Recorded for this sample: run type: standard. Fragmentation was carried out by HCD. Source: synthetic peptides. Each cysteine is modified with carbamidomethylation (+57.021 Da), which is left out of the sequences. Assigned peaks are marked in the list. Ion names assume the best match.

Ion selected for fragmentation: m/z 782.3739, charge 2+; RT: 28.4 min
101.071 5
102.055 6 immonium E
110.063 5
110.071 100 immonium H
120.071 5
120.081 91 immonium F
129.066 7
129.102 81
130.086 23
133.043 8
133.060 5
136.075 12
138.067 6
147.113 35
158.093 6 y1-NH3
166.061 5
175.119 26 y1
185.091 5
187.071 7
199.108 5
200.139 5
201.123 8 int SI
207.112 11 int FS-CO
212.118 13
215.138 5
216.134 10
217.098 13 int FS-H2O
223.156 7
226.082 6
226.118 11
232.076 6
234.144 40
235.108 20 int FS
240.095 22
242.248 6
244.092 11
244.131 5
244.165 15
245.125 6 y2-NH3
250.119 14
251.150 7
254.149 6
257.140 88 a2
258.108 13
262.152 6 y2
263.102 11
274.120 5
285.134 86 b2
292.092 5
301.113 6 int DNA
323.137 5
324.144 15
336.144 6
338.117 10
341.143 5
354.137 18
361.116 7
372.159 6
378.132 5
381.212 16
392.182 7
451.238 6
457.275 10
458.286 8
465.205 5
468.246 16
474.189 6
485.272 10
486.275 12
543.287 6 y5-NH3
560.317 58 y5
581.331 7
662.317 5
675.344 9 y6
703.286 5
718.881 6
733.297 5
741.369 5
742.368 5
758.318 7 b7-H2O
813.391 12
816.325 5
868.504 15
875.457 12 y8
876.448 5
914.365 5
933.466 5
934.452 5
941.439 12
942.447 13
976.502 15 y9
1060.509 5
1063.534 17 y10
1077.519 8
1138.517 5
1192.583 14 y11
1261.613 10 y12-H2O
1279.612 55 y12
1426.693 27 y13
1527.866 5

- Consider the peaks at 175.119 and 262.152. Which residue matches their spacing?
  Gap of 87.033 observed, consistent with residue mass 87.032 for serine (S).

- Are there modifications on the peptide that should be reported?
  No modifications to list.

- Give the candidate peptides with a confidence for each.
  {"HFSESTSIDNALSR": "near certain"}